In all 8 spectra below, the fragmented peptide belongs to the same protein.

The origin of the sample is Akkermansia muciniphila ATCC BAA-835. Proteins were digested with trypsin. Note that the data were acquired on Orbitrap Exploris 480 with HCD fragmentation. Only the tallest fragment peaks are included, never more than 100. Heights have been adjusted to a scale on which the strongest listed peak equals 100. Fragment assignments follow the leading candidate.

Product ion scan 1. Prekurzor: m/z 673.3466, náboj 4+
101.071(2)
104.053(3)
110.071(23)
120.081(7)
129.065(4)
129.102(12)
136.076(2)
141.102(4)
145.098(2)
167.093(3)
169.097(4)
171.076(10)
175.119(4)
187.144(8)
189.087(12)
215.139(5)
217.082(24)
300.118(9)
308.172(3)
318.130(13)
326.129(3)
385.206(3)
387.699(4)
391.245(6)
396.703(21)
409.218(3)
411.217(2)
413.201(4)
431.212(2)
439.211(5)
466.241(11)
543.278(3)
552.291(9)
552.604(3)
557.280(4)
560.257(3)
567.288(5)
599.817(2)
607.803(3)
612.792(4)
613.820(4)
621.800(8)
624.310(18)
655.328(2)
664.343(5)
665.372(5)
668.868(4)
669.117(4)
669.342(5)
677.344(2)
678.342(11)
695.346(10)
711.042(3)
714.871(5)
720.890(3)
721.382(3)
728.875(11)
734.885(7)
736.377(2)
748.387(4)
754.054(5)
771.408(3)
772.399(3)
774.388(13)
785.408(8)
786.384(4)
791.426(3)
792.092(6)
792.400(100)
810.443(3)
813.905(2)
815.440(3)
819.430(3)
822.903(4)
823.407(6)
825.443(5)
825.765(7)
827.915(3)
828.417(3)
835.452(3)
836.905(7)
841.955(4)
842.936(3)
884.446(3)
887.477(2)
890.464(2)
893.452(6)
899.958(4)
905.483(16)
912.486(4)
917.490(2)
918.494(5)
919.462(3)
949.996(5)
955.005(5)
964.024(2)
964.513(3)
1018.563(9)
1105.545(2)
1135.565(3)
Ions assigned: AG-CO internal at 101.07, imm M at 104.05, imm H at 110.07, imm F at 120.08, AG internal at 129.07, PA-CO internal at 141.10, PA internal at 169.10, y1 at 175.12, TL-CO internal at 187.14, a2 at 189.09, TL internal at 215.14, b2 at 217.08, b3-H2O at 300.12, GHL internal at 308.17, b3 at 318.13, MGH internal at 326.13, y8-H2O++ at 387.70, y8++ at 396.70, y3 at 409.22, b4-H2O at 413.20, b4 at 431.21, IMGH internal at 439.21, y4 at 466.24, b5 at 560.26, y5 at 567.29, y6 at 624.31, y7-H2O at 677.34, y7 at 695.35, y20+++ at 711.04, y21+++ at 754.05, y8-H2O at 774.39, y8 at 792.40, y23+++ at 825.44, y16++ at 835.45, b15++ at 836.91, b16-H2O++ at 884.45, y9-H2O at 887.48, b16++ at 893.45, y17++ at 899.96, y9 at 905.48, b17++ at 950.00, y18-H2O++ at 955.01, y18++ at 964.02, y10 at 1018.56
Assignment: TDTLEGFKENVIMGHLIPAGTGFSR
Probability: 0.99

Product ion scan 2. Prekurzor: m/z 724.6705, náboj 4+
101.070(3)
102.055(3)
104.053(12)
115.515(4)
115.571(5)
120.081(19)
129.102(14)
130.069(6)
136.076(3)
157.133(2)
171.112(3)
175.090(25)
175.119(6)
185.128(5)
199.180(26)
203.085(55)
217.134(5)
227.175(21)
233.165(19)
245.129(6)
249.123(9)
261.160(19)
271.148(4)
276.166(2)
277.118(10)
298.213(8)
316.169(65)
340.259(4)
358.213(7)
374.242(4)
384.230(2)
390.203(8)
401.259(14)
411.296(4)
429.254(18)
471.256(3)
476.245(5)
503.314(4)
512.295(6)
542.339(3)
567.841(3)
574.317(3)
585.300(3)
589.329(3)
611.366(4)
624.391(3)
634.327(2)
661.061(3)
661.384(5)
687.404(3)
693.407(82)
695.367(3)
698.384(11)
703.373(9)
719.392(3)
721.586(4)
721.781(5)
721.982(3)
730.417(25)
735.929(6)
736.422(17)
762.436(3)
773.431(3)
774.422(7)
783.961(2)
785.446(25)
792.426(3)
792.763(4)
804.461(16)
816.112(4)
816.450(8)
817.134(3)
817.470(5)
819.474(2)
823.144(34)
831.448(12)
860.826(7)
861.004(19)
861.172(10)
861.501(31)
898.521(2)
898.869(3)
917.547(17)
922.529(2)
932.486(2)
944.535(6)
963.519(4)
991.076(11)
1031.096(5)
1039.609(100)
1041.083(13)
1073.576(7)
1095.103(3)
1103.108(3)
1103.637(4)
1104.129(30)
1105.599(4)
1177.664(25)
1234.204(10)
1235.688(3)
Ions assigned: imm E at 102.06, imm M at 104.05, imm F at 120.08, imm Y at 136.08, AL-CO internal at 157.13, LG internal at 171.11, a2 at 175.09, y1 at 175.12, AL internal at 185.13, LI-CO internal at 199.18, b2 at 203.09, PF-CO internal at 217.13, LI internal at 227.18, LF-CO internal at 233.17, PF internal at 245.13, FE-CO internal at 249.12, LF internal at 261.16, FE internal at 277.12, ALI internal at 298.21, b3 at 316.17, LIL internal at 340.26, y3-NH3 at 358.21, ILF internal at 374.24, LFE internal at 390.20, a4 at 401.26, ALIL internal at 411.30, b4 at 429.25, y4 at 512.30, b5 at 542.34, y5 at 611.37, y16+++ at 661.06, y17+++ at 693.41, y12++ at 735.93, y18+++ at 736.42, b19+++ at 762.44, y6 at 774.42, y19+++ at 785.45, y13++ at 804.46, y20+++ at 823.14, y7 at 831.45, y21+++ at 860.83, y14++ at 861.00, y14++ iso1 at 861.50, y22+++ at 898.52, y15++ at 917.55, y8 at 944.54, y16++ at 991.08, y17-NH3++ at 1031.10, y17++ at 1039.61, y9 at 1073.58, y18++ at 1104.13, y19++ at 1177.66, y20++ at 1234.20
Assignment: MALILFEPFIIHRLKELGYVHTVR
Probability: 0.99

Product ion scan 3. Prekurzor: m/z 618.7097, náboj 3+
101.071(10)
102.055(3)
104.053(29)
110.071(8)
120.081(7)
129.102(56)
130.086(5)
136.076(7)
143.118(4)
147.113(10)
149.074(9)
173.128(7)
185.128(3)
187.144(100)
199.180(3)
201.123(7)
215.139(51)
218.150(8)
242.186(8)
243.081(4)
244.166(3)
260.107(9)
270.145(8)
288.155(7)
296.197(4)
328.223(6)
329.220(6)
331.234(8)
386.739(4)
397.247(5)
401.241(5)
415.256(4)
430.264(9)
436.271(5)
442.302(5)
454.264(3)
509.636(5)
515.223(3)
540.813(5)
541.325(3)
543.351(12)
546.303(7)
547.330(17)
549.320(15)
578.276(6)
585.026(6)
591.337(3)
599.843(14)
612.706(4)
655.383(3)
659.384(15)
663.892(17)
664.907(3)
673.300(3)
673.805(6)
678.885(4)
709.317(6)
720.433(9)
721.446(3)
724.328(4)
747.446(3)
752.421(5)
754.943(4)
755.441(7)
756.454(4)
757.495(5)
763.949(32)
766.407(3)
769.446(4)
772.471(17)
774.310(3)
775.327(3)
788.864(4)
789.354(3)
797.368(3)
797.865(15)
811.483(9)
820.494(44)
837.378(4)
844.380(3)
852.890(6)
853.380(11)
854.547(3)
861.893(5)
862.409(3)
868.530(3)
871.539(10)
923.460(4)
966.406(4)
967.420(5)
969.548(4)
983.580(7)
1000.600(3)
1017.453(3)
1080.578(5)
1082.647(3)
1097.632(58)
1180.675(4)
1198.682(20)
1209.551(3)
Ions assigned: imm E at 102.06, y1-H2O at 129.10, y1-NH3 at 130.09, y1 at 147.11, LS-CO internal at 173.13, a2 at 187.14, LS internal at 201.12, b2 at 215.14, LK internal at 242.19, b3 at 328.22, SLK internal at 329.22, y6++ at 386.74, b4-H2O at 397.25, b4 at 415.26, SLKT internal at 430.26, y7++ at 436.27, LSLK internal at 442.30, y13+++ at 509.64, y9-NH3++ at 540.81, y4 at 546.30, y14+++ at 547.33, y9++ at 549.32, y15+++ at 585.03, y10-NH3++ at 591.34, y10++ at 599.84, p-H2O+++ at 612.71, y11-NH3++ at 655.38, y5 at 659.38, y11++ at 663.89, y12++ at 720.43, y13-H2O++ at 754.94, y6-NH3 at 755.44, y13++ at 763.95, y6 at 772.47, y14-H2O++ at 811.48, y14++ at 820.49, y15-NH3++ at 868.53, y7 at 871.54, b9 at 983.58, b10 at 1082.65, y9 at 1097.63, y10-H2O at 1180.68, y10 at 1198.68
Assignment: TLLSLKTPEVIIRNEK
Probability: 0.99

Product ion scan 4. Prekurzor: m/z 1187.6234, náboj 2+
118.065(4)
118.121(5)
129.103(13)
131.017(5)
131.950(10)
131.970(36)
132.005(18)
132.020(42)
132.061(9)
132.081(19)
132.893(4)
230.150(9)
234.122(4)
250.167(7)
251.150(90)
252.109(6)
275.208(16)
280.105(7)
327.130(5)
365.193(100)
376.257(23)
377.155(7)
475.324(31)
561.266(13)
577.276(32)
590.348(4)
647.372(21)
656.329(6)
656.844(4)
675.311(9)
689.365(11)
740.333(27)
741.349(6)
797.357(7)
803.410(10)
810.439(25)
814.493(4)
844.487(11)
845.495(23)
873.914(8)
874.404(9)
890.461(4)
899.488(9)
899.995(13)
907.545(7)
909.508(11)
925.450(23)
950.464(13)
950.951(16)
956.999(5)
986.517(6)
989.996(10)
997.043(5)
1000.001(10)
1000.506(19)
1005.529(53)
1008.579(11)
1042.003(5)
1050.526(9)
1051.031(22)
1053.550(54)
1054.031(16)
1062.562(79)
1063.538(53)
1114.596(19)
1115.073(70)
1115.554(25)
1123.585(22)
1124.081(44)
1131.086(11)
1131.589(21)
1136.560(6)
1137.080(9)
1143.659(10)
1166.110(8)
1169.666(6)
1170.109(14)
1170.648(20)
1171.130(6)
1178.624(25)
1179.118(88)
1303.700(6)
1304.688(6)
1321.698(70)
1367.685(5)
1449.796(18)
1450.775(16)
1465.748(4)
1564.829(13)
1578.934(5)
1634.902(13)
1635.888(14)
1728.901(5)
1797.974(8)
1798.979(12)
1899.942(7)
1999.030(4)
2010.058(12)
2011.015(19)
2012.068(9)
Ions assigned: y1-H2O at 129.10, TK internal at 230.15, b2 at 251.15, HN internal at 252.11, y2 at 275.21, NPD internal at 327.13, b3 at 365.19, y3 at 376.26, y4 at 475.32, PDYGK internal at 561.27, b5 at 577.28, y5 at 590.35, y6 at 647.37, PDYGKK internal at 689.37, b6 at 740.33, b7 at 797.36, y7 at 810.44, y16++ at 899.49, y16++ iso1 at 900.00, y8 at 909.51, b8 at 925.45, b17++ at 950.46, y17++ at 957.00, b18++ at 1000.00, b18++ iso1 at 1000.51, y18++ at 1005.53, y9 at 1008.58, b19-NH3++ at 1042.00, b19++ at 1050.53, b19++ iso1 at 1051.03, b9 at 1053.55, y19-NH3++ at 1054.03, y19++ at 1062.56, y20++ at 1131.09, y20++ iso1 at 1131.59, p-H2O++ at 1178.62, p-NH3++ at 1179.12, y12-H2O at 1303.70, y12-NH3 at 1304.69, y12 at 1321.70, y13 at 1449.80, b13 at 1465.75, b14 at 1564.83, y15 at 1634.90, y16 at 1797.97, y16 iso1 at 1798.98, b17 at 1899.94, y18 at 2010.06
Assignment: LHNPDYGKKPSEVVYGDVTKK
Probability: 0.99

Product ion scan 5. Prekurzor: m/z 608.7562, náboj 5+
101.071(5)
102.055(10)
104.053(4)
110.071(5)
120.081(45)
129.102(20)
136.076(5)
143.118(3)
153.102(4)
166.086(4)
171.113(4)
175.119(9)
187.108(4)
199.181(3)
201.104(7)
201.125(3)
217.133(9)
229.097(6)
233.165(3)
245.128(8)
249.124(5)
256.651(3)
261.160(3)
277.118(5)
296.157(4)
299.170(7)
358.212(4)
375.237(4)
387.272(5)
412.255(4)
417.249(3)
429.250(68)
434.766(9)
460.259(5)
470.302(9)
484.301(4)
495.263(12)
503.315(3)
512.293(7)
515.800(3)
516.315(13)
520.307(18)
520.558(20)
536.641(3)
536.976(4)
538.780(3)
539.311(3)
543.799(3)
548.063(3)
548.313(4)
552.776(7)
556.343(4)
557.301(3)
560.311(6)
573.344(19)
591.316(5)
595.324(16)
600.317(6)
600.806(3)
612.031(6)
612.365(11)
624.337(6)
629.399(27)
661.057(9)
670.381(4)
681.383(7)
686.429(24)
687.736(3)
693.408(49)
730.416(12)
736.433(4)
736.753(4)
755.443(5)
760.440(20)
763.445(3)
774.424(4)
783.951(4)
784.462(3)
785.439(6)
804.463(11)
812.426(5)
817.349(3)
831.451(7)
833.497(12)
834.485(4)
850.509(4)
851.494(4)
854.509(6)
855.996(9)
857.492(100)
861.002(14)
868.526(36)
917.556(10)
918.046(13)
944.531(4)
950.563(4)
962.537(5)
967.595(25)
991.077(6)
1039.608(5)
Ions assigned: imm E at 102.06, imm M at 104.05, imm H at 110.07, imm F at 120.08, imm Y at 136.08, y1 at 175.12, y4++ at 256.65, y3-NH3 at 358.21, y3 at 375.24, b7++ at 417.25, b4 at 460.26, y4-NH3 at 495.26, y4 at 512.29, y13+++ at 536.64, y13+++ iso1 at 536.98, b5 at 573.34, b10-NH3++ at 595.32, y15+++ at 612.03, y15+++ iso1 at 612.37, y16+++ at 661.06, b6 at 686.43, y17+++ at 693.41, y18+++ at 736.43, y6 at 774.42, b13++ at 785.44, y13++ at 804.46, y7 at 831.45, b7 at 833.50, y14++ at 861.00, y15++ at 917.56, y8 at 944.53, b8 at 962.54, y16++ at 991.08, y17++ at 1039.61
Assignment: KM[+15.9949]ALILFEPFIIHRLKELGYVHTVR
Probability: 0.99
Probable second peptide in the scan: IGQLKLTNVPMLEVLR [z=3] - b2 at 171.11, b3 at 299.17, y3 at 387.27, b4 at 412.26, y4 at 516.32, y5 at 629.40, y6 at 760.44, y7 at 857.49, b8 at 868.53, b9 at 967.60

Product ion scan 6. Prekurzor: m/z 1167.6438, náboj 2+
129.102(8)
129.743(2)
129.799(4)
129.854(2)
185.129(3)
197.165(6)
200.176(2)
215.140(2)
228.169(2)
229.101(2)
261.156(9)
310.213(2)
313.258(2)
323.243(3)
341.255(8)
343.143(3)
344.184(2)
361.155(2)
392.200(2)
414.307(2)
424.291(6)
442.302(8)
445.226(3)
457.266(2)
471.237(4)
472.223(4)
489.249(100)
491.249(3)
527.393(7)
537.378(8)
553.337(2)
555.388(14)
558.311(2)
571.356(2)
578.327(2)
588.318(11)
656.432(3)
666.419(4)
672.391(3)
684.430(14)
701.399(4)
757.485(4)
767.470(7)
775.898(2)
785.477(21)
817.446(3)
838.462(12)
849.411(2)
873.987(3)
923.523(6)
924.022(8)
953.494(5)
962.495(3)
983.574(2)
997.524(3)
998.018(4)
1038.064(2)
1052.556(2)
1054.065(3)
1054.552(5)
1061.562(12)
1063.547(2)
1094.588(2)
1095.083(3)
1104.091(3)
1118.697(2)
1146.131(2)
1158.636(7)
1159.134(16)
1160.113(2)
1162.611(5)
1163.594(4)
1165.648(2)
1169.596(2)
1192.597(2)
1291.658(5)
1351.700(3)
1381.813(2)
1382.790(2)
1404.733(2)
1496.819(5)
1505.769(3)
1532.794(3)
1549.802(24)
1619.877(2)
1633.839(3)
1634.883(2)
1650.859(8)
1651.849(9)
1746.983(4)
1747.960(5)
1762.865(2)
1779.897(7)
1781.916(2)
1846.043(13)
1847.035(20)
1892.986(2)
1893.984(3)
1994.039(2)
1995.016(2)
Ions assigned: y1-H2O at 129.10, a2 at 200.18, IT internal at 215.14, b2 at 228.17, PM internal at 229.10, y2 at 261.16, LVP internal at 310.21, a3 at 313.26, b3-H2O at 323.24, b3 at 341.26, PMN internal at 343.14, TIE internal at 344.18, y3 at 392.20, a4 at 414.31, b4-H2O at 424.29, b4 at 442.30, ITIE internal at 457.27, y4-H2O at 471.24, y4-NH3 at 472.22, y4 at 489.25, a5 at 527.39, b5-H2O at 537.38, b5 at 555.39, y5 at 588.32, a6 at 656.43, b6-H2O at 666.42, b6 at 684.43, y6 at 701.40, a7 at 757.49, b7-H2O at 767.47, b7 at 785.48, b15++ at 817.45, y7 at 838.46, b16++ at 873.99, b17++ at 923.52, b17++ iso1 at 924.02, y8 at 953.49, b9 at 983.57, y18++ at 997.52, y18++ iso1 at 998.02, y9 at 1052.56, y19++ at 1054.07, b20++ at 1094.59, y20-NH3++ at 1095.08, p-H2O++ at 1158.64, p-NH3++ at 1159.13, y10 at 1165.65, y12 at 1351.70, b13 at 1381.81, b14 at 1496.82, y14-NH3 at 1532.79, y14 at 1549.80, y15-NH3 at 1633.84, y15 at 1650.86, y15 iso1 at 1651.85, b16 at 1746.98, y16-NH3 at 1762.87, y16 at 1779.90, b17 at 1846.04, b17 iso1 at 1847.04, y17 at 1892.99, y17 iso1 at 1893.98, y18 at 1994.04
Assignment: KVITIETPTGELVDHLVPMNK
Probability: 0.99

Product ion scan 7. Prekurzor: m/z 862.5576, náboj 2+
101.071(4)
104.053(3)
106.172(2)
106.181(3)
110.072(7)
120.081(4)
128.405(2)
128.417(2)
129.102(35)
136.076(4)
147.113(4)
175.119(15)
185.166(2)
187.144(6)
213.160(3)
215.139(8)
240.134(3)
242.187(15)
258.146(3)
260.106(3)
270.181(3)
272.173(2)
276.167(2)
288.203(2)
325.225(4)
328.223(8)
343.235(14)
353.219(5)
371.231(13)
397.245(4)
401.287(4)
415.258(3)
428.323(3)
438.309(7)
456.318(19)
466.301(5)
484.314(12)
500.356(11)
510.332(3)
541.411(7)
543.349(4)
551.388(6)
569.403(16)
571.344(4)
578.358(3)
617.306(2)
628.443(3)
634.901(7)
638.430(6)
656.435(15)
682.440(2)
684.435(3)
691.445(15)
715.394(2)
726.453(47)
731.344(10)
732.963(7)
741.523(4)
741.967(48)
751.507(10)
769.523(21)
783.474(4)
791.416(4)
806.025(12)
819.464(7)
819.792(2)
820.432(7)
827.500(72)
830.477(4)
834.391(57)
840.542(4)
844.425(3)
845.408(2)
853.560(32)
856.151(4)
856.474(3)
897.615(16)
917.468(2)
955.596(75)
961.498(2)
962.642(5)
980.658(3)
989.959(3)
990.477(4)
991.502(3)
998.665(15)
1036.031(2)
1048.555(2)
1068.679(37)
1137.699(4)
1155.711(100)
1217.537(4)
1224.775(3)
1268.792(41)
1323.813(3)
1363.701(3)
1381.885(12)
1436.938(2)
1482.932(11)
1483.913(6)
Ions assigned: y1 at 175.12, VI-CO internal at 185.17, TL-CO internal at 187.14, VI internal at 213.16, TL internal at 215.14, b2 at 242.19, y2 at 288.20, b3-H2O at 325.23, TLL internal at 328.22, b3 at 343.24, y3 at 401.29, TLLS internal at 415.26, a4 at 428.32, b4-H2O at 438.31, b4 at 456.32, y4 at 500.36, a5 at 541.41, b5-H2O at 551.39, b5 at 569.40, y10++ at 578.36, a6 at 628.44, y11++ at 634.90, b6-H2O at 638.43, b6 at 656.44, y12-H2O++ at 682.44, y12++ at 691.45, y6 at 726.45, y13-H2O++ at 732.96, a7 at 741.52, y13++ at 741.97, b7-H2O at 751.51, b7 at 769.52, y7 at 827.50, b8 at 897.62, y8 at 955.60, b9-H2O at 980.66, b9 at 998.67, y9 at 1068.68, y10-H2O at 1137.70, y10 at 1155.71, y11 at 1268.79, y12 at 1381.89, y13 at 1482.93
Assignment: LKTLLSLKTPEVIIR
Probability: 0.99

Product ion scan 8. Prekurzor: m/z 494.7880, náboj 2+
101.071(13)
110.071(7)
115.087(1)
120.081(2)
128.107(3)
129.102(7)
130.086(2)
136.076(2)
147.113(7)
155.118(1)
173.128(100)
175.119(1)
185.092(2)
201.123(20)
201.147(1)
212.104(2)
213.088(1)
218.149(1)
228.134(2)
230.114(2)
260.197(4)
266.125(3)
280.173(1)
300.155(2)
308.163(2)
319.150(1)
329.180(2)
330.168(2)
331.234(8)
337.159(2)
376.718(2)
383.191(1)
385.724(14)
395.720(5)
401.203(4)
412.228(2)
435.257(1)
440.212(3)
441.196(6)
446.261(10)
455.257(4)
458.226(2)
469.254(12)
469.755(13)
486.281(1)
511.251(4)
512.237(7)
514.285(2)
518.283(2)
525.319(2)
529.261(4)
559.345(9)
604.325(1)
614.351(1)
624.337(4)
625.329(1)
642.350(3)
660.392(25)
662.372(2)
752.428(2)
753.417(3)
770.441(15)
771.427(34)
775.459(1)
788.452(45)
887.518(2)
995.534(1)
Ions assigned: imm Q at 101.07, y1-H2O at 129.10, y1-NH3 at 130.09, y1 at 147.11, a2 at 173.13, b2 at 201.12, QT-H2O internal at 212.10, VQ internal at 228.13, QT internal at 230.11, y2 at 260.20, y5++ at 280.17, LDA internal at 300.16, b3 at 329.18, TLD internal at 330.17, y3 at 331.23, y7-H2O++ at 385.72, TLDA internal at 401.20, y8-H2O++ at 435.26, y4 at 446.26, QTLD internal at 458.23, y5 at 559.35, y6 at 660.39, y7-H2O at 770.44, y7-NH3 at 771.43, y7 at 788.45, y8 at 887.52
Assignment: TVQTLDALK
Probability: 0.99
Probable second peptide in the scan: HQAPVTRFPPEPNGYLHIGHAK [z=5] - y2 at 218.15, b2 at 266.13, b3 at 337.16, y4 at 412.23, y6 at 662.37, y7 at 775.46

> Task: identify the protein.
DNA-directed RNA polymerase subunit beta' (rpoC, B2UQY1).

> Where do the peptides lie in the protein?
LKTLLSLKTPEVIIR (283-297), TLLSLKTPEVIIRNEK (285-300), KMALILFEPFIIHRLKELGYVHTVR (375-399), MALILFEPFIIHRLKELGYVHTVR (376-399), LHNPDYGKKPSEVVYGDVTKK (561-581), TVQTLDALK (628-636), KVITIETPTGELVDHLVPMNK (1165-1185), TDTLEGFKENVIMGHLIPAGTGFSR (1332-1356).

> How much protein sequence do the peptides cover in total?
They cover 9% of the protein, 119 of its 1398 residues.